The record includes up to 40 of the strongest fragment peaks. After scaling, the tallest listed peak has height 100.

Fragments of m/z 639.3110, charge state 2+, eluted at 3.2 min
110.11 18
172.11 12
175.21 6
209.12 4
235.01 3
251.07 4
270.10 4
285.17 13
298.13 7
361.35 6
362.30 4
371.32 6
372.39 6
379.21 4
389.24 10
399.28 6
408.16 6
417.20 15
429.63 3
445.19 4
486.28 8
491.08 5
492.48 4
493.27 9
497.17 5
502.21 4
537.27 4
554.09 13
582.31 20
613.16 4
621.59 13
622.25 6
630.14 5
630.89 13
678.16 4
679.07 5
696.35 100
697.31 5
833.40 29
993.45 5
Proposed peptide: NGLC[Carbamidomethyl]HPLSHSR
Confidence: 0.99
Chemical formula: C52H84N20O16S
Theoretical neutral mass: 1276.6095 Da
Intensity explained: 65%
What each peak is:
* 175.21 = y1
* 399.28 = y3
* 486.28 = y4
* 696.35 = y6
* 833.40 = y7
* 993.45 = y8
* 497.17 = y8^2
* 554.09 = y9^2
* 172.11 = b2
* 285.17 = b3
* 445.19 = b4
* 582.31 = b5
* 417.20 = a4 or y7^2
* 110.11 = imm H
* 697.31 = y6 13C

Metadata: The protease used was trypsin. Which instrument? Orbitrap Fusion Lumos. Low-resolution MS/MS; allow 0.5 m/z on fragment masses.